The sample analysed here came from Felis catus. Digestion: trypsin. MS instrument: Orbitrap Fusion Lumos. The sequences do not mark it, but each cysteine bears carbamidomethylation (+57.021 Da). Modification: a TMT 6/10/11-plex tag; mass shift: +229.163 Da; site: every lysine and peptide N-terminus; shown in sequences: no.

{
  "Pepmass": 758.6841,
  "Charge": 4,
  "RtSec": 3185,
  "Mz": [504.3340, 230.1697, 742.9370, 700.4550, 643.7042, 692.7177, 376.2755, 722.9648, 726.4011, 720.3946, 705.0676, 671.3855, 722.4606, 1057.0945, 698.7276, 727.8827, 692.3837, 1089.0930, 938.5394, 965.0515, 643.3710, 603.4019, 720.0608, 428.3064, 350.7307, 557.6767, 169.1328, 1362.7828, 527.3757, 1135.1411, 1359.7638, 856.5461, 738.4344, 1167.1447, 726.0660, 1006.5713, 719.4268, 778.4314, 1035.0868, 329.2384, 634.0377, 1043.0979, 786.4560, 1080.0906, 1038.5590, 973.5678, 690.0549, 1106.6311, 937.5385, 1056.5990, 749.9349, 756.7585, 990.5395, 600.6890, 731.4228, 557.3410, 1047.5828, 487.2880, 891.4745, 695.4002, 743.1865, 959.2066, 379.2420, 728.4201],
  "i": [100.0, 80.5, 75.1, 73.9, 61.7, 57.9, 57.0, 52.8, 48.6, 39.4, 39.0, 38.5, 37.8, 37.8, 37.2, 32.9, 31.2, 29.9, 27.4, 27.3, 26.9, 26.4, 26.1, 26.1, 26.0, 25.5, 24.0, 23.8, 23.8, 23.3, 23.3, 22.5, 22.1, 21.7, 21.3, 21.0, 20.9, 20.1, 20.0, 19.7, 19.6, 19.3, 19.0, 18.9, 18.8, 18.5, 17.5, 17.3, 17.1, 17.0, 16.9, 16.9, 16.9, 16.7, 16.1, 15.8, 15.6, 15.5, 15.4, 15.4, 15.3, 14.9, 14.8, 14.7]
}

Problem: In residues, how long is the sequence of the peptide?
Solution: Its length is 19 residues.

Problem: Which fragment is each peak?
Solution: 376.2755 y1, 504.3340 y2, 603.4019 y3, 700.4550 y4, 350.7307 y4^2, 379.2420 y5^2, 856.5461 y6, 973.5678 b5, 487.2880 b5^2, 722.4606 b7^2, 557.3410 b9^3, 643.3710 b11^3, 692.3837 b12^3, 726.0660 b13^3, 230.1697 cleaved tag, 557.6767 b9^3 M+1, 643.7042 b11^3 M+1, 692.7177 b12^3 M+1, 722.9648 b7^2 M+1, 726.4011 b13^3 M+1

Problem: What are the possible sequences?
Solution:
  KEAGELKPEEEM(+15.99)TVGPVQK - secure
Likely co-fragmented peptide: VVVVGDQSAGK (2+, m/z 758.96): 428.3064 b2, 527.3757 b3, 719.4268 y5, 891.4745 y7, 990.5395 y8